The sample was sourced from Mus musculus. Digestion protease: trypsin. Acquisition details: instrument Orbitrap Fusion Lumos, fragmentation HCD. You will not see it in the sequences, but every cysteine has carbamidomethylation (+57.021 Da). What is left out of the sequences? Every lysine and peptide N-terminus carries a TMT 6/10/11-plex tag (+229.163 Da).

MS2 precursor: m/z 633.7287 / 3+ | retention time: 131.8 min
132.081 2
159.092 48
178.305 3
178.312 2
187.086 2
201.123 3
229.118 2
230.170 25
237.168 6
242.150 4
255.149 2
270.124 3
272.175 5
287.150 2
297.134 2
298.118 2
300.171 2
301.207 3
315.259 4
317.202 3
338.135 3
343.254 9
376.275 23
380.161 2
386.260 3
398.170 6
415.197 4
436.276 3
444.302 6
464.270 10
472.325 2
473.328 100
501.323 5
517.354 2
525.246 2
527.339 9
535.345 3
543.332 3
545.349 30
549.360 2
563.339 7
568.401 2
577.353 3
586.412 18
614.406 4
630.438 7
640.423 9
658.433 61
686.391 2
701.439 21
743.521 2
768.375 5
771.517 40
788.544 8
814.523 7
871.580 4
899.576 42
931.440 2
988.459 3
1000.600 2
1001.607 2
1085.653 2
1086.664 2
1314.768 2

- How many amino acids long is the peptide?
  Peptide length = 12 residues.

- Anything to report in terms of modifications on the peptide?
  Negative.

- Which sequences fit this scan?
  1) ITTLLQWLDLPK (confidence 99%)

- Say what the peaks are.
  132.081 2 n/a
159.092 48 W immonium
178.305 3 n/a
178.312 2 n/a
187.086 2 n/a
201.123 3 int(LD-CO)
229.118 2 int(LD)
230.170 25 tag ion
237.168 6 y(2)^2+
242.150 4 int(LQ)
255.149 2 n/a
270.124 3 n/a
272.175 5 int(WL-CO)
287.150 2 n/a
297.134 2 n/a
298.118 2 n/a
300.171 2 int(WL)
301.207 3 n/a
315.259 4 a(1)
317.202 3 n/a
338.135 3 n/a
343.254 9 b(1)
376.275 23 y(1)
380.161 2 n/a
386.260 3 n/a
398.170 6 n/a
415.197 4 int(WLD)
436.276 3 n/a
444.302 6 b(2)
464.270 10 n/a
472.325 2 n/a
473.328 100 y(2)
501.323 5 n/a
517.354 2 a(3)
525.246 2 n/a
527.339 9 b(3)-H2O
535.345 3 n/a
543.332 3 n/a
545.349 30 b(3)
549.360 2 n/a
563.339 7 n/a
568.401 2 y(3)-H2O
577.353 3 n/a
586.412 18 y(3)
614.406 4 n/a
630.438 7 a(4)
640.423 9 b(4)-H2O
658.433 61 b(4)
686.391 2 n/a
701.439 21 y(4)
743.521 2 a(5)
768.375 5 n/a
771.517 40 b(5)
788.544 8 n/a
814.523 7 y(5)
871.580 4 a(6)
899.576 42 b(6)
931.440 2 n/a
988.459 3 n/a
1000.600 2 y(6)
1001.607 2 y(6) isotope
1085.653 2 b(7)
1086.664 2 b(7) isotope
1314.768 2 n/a